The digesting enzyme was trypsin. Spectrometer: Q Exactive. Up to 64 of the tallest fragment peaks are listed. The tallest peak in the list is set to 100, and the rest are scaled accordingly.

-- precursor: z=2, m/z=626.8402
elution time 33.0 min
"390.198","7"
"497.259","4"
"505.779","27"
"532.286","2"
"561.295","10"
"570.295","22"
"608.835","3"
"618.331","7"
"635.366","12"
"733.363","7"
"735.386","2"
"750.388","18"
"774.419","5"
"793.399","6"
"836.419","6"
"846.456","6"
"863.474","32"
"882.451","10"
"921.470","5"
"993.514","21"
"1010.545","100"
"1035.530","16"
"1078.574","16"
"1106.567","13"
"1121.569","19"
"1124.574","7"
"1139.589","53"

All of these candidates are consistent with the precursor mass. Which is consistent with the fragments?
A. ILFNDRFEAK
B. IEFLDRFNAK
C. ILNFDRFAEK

IEFLDRFNAK, option B.

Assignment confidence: 0.99
Explained peaks: 635.37 y_5+ | 750.39 y_6+ | 863.47 y_7+ | 1010.55 y_8+ | 505.78 y_8++ | 1139.59 y_9+ | 570.30 y_9++ | 390.20 b_3+ | 774.42 b_6+ | 921.47 b_7+ | 1035.53 b_8+ | 1106.57 b_9+ | 733.36 y_6-NH3+ | 846.46 y_7-NH3+ | 993.51 y_8-NH3+ | 497.26 y_8-NH3++ | 1121.57 y_9-H2O+ | 561.30 y_9-H2O++ | 1078.57 a_9+ | 618.33 precursor-NH3++ | 532.29 int FLDR